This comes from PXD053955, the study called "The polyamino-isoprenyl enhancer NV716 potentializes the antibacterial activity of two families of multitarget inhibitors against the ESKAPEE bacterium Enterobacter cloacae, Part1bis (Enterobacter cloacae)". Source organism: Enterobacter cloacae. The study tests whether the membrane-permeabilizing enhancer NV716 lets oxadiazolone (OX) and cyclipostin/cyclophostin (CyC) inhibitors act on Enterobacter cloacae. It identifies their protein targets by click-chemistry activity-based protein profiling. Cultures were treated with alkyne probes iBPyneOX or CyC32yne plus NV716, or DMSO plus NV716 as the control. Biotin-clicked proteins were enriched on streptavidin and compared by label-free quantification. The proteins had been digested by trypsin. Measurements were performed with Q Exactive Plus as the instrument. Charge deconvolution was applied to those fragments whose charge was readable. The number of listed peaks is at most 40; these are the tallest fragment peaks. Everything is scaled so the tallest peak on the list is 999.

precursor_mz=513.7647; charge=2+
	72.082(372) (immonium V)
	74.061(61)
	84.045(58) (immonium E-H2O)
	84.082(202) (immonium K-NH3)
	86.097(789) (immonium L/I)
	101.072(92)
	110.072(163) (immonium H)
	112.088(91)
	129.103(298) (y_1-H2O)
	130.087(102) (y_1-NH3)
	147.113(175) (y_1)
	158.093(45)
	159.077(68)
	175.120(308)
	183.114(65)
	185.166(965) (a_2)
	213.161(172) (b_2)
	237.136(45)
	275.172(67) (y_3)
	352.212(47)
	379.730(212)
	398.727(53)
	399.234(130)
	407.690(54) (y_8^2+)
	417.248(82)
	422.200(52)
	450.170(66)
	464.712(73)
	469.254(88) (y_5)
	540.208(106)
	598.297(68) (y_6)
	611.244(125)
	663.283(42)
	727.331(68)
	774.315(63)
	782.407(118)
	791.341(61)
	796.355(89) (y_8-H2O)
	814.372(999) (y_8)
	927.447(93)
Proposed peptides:
  VISEEGHAGK (confidence 99%)
Chemical formula: C43H71N13O16; Mass error: +0.7 ppm; Matched intensity: 68%; Order not shown by the fragments: V1-I2, S3-E4, G6-H7, A8-G9